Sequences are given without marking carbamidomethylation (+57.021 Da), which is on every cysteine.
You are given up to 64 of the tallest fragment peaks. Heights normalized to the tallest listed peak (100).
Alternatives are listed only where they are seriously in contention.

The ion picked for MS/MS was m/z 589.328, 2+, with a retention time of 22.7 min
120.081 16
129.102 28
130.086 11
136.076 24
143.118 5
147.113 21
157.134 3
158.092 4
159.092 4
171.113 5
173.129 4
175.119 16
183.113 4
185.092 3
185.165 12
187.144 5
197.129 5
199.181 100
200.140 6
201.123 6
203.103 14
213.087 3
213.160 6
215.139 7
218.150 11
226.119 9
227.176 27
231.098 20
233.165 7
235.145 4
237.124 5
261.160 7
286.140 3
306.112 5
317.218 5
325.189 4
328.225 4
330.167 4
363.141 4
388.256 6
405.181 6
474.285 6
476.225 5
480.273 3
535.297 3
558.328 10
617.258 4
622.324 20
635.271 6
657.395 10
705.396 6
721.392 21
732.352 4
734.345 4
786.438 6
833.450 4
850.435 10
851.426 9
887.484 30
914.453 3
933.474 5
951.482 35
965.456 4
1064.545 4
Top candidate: LITEVSM[Oxidation]AVAK
Est. probability: 99%
Runners-up: none close
Calculated monoisotopic mass: 1176.6424 Da
Share of listed intensity explained: 69%
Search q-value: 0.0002
Order taken from the database: none
Marked peaks:
147.113: y1
218.150: y2
317.218: y3
388.256: y4
535.297: y5
622.324: y6
721.392: y7
850.435: y8
951.482: y9
227.176: b2
328.225: b3
129.102: y1-H2O
130.086: y1-NH3
200.140: y2-H2O
201.123: y2-NH3
558.328: y6-CH4SO
657.395: y7-CH4SO
786.438: y8-CH4SO
887.484: y9-CH4SO
933.474: y9-H2O
199.181: a2
143.118: AV-CO internal
171.113: AV internal
187.144: IT-CO internal
197.129: IT-H2O internal
203.103: TE-CO internal
213.087: TE-H2O internal
215.139: IT internal
231.098: TE internal
306.112: SM[Oxidation]A internal
330.167: TEV internal
405.181: VSM[Oxidation]A internal

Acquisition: The peptides result from digestion with trypsin. The fragmentation method was HCD, and the measurements were made on Q Exactive HF.